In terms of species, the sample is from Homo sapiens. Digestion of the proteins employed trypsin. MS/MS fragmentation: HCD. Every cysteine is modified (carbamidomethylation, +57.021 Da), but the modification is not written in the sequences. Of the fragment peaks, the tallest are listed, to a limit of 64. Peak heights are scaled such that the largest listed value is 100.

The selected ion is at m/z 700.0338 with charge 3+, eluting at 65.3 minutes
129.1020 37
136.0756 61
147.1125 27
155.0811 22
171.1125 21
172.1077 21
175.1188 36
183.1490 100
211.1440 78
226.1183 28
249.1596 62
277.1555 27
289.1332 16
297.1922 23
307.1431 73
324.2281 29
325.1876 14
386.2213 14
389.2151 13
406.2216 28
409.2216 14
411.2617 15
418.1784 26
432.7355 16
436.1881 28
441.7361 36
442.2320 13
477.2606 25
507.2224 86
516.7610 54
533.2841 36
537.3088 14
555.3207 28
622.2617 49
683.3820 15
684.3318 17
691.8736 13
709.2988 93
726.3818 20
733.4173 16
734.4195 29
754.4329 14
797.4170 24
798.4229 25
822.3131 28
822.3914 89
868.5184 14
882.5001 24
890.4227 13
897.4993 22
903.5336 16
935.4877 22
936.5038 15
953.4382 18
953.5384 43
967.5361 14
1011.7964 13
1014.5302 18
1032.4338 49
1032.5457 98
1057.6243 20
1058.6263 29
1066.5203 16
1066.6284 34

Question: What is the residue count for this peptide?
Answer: Peptide length = 19 residues.

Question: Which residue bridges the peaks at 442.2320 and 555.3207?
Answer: With a residue mass of 113.0841, leucine or isoleucine (L/I) matches the gap of 113.0887.

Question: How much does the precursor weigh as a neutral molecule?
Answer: Evaluating 3 × (m/z − 1.00728) gives 2097.080 Da.

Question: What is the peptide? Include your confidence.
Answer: TPDKLQQAALPLLSN(deam)AECK 99%

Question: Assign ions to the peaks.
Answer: y(1) +K 147.1125; y(2) +C 307.1431; y(3) +E 436.1881; y(4) +A 507.2224; y(5) +N(deam) 622.2617; y(6) +S 709.2988; y(9)++ +PLL 516.7610; b(4) 442.2320; b(5) +L 555.3207; b(6) +Q 683.3820; b(7)++ +Q 406.2216; b(8)++ +A 441.7361; b(9)++ +A 477.2606; y(1)-H2O 129.1020; y(2)-H2O 289.1332; y(3)-H2O 418.1784; b(5)-H2O 537.3088; b(8)-H2O++ 432.7355; b(9)-H2O 935.4877; a(2) 171.1125; int(LPL) 324.2281; int(PLLS) 411.2617

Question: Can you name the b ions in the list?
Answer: b4, b5, b6, b7, b8 and b9.

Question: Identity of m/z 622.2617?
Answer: The signal at m/z 622.2617 is annotated y(5): the last 5 residues (NAECK), charge 1+.

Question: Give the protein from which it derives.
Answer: Chymotrypsinogen B2 (CTRB2, Q6GPI1), residues 169 to 187; number of other genes with the same peptide: 1.